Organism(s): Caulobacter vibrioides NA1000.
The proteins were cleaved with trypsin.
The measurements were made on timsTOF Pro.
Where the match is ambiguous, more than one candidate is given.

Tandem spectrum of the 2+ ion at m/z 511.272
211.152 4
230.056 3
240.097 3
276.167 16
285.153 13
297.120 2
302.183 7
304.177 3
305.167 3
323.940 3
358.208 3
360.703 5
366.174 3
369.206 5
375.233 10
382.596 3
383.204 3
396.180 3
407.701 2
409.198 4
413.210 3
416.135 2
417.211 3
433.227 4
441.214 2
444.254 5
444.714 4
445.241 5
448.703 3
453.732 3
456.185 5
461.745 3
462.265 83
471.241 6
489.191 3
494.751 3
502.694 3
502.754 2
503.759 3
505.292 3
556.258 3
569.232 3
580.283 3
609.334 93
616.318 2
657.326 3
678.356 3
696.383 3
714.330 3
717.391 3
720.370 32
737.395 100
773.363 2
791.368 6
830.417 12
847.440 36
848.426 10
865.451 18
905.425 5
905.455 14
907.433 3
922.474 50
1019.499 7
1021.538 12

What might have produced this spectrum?
VGQQFSVTR (99%)

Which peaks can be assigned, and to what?
737.395: y6, 609.334: y5, 462.265: y4, 922.474: y8, 847.440: b8, 720.370: y6-NH3, 865.451: y7, 276.167: y2, 905.455: y8-NH3, 285.153: b3, 1021.538: prec, 830.417: b8-NH3, 375.233: y3, 848.426: y7-NH3, 445.241: y4-NH3, 444.254: y4-H2O, 369.206: y6²⁺, 433.227: y7²⁺, 358.208: y3-NH3, 305.167: y5²⁺, 413.210: b4, 461.745: y8²⁺, 502.754: prec-NH3²⁺

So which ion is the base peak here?
m/z 737.395 = y6; the last 6 residues (QFSVTR), charge 1+.